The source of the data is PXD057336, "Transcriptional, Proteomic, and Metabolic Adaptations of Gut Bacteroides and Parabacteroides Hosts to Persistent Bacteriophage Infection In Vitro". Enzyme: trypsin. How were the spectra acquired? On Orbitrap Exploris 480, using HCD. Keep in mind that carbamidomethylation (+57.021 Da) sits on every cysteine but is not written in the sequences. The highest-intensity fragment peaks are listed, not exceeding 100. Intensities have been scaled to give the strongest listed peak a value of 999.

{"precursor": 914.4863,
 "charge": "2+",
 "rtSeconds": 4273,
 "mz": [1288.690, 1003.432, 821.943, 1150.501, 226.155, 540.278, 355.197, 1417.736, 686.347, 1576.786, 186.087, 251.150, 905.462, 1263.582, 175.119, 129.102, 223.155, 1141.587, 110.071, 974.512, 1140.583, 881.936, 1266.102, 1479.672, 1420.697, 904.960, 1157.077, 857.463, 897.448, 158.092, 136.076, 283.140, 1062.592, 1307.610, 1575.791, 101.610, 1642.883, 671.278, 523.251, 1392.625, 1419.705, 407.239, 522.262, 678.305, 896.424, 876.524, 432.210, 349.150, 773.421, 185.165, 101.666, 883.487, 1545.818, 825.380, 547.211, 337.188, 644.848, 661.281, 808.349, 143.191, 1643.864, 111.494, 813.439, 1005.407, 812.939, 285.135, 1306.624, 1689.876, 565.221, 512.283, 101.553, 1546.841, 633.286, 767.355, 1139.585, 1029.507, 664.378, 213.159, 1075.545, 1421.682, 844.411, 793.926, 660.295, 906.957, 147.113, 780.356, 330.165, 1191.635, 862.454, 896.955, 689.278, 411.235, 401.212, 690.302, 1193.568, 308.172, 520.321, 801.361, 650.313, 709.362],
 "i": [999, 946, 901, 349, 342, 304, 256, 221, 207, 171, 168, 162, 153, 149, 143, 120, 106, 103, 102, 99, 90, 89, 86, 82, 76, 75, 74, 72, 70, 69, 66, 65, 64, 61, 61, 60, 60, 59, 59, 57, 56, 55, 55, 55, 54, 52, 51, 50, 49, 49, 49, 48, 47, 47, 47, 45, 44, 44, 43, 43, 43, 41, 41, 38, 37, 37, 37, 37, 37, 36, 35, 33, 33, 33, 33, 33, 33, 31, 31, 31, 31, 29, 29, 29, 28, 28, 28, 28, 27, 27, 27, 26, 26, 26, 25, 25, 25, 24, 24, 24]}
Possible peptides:
1) NAPKEPEGELVNYLVR (secure, 99%)
Formula: C81H130N22O26 | Monoisotopic mass: 1826.9527 Da | Precursor error: +2.9 ppm | Matched intensity: 41% | Backbone bonds with an ion: 10 of 15 | Measured neutral mass: 1826.958 Da | Residues the ladder does not order: G8-E9, L10-V11, N12-V15
Ion assignments:
| m/z | ion |
|---|---|
| 136.076 | Imm-Y |
| 158.092 | a2 |
| 175.119 | y1 |
| 186.087 | b2 |
| 283.140 | b3 |
| 337.188 | internal-PKE-18 |
| 355.197 | internal-PKE |
| 411.235 | b4 |
| 512.283 | a5 |
| 522.262 | b5-18 |
| 523.251 | b5-17 |
| 540.278 | b5 |
| 644.848 | y11^2 |
| 664.378 | y5 |
| 773.421 | y13^2 |
| 812.939 | y14-18^2 |
| 813.439 | y14-18^2 iso1 |
| 821.943 | y14^2 |
| 857.463 | y15^2 |
| 876.524 | y7 |
| 1062.592 | y9 |
| 1191.635 | y10 |
| 1288.690 | y11 |
| 1417.736 | y12 |
| 1545.818 | y13 |
| 1642.883 | y14 |
Apparently also in the isolation window: ANYSELFPSEEEAADR, charge 2, m/z 914.40; its peaks: b3 349.150, b6 678.305, y6 690.302, b7 825.380, y9 1003.432, y10 1150.501, y11 1263.582, y12 1392.625